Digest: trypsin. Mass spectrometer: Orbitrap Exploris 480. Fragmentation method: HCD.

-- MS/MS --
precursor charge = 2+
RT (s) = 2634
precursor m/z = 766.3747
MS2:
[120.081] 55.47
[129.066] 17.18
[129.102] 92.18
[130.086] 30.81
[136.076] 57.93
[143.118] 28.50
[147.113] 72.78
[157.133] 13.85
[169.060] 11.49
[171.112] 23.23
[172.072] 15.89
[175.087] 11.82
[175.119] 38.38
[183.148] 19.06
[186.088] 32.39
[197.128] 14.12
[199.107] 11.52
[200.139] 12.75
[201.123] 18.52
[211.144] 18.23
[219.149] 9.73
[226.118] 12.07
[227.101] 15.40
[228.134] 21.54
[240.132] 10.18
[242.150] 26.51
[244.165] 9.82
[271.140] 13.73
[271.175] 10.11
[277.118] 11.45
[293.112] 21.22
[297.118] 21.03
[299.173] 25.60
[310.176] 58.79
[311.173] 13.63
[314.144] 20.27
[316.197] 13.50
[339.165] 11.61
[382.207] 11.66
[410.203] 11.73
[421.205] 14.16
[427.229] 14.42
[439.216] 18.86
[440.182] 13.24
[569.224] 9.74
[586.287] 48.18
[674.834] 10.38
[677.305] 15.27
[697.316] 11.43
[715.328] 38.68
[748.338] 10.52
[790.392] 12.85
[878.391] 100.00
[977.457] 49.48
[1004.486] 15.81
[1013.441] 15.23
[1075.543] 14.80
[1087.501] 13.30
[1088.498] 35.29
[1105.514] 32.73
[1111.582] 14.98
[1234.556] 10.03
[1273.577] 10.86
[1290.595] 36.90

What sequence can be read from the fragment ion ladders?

Precursor: m/z 766.3747; charge: 2+; neutral mass: 1530.735 Da.

y ladder as read from the C-terminus, with water plus a proton (19.018) as the base:
y1 147.113: +128.095 = K
y2 310.176: +163.063 = Y
y3 439.216: +129.040 = E
y4 586.287: +147.071 = F
y5 715.328: +129.041 = E
y6 878.391: +163.063 = Y
y7 977.457: +99.066 = V
y8 1105.514: +128.057 = Q
y10 1290.595: +185.081 = perhaps A + N, or G + Q (order unknown)
MH+ exceeds the last y ion by 241.15, corresponding to perhaps L/I + Q (order unknown)

b series from the N-terminal end, starting value H+ (1.007):
b(n) 129.066: +128.059 = perhaps Q, or A + G (order unknown)
b(n) 242.150: +113.084 = L/I
b(n) 299.173: +57.023 = G
b(n) 427.229: +128.056 = Q

That gives [128.059]LGQQVYEFEYK; these steps do not settle the rest. L = Leu or Ile.

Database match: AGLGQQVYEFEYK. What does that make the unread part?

Gap 128.059 -> AG (128.059)
The peptide's calculated mass is 1530.735 Da.

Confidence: very strong, 99%
Annotation: 120.08 -> F immonium, 129.07 -> b2, 129.10 -> y1-H2O, 130.09 -> y1-NH3, 136.08 -> Y immonium, 143.12 -> internal GL-CO, 147.11 -> y1, 171.11 -> internal GL, 186.09 -> internal GQ, 200.14 -> internal QV-CO, 228.13 -> internal QV, 242.15 -> b3, 271.18 -> a4, 277.12 -> internal EF, 293.11 -> internal YE, 299.17 -> b4, 310.18 -> y2, 314.14 -> internal GQQ, 410.20 -> b5-NH3, 421.21 -> y3-H2O, 427.23 -> b5, 439.22 -> y3, 440.18 -> internal YEF, 569.22 -> internal YEFE, 586.29 -> y4, 697.32 -> y5-H2O, 715.33 -> y5, 878.39 -> y6, 977.46 -> y7, 1087.50 -> y8-H2O, 1088.50 -> y8-NH3, 1105.51 -> y8, 1273.58 -> y10-NH3, 1290.60 -> y10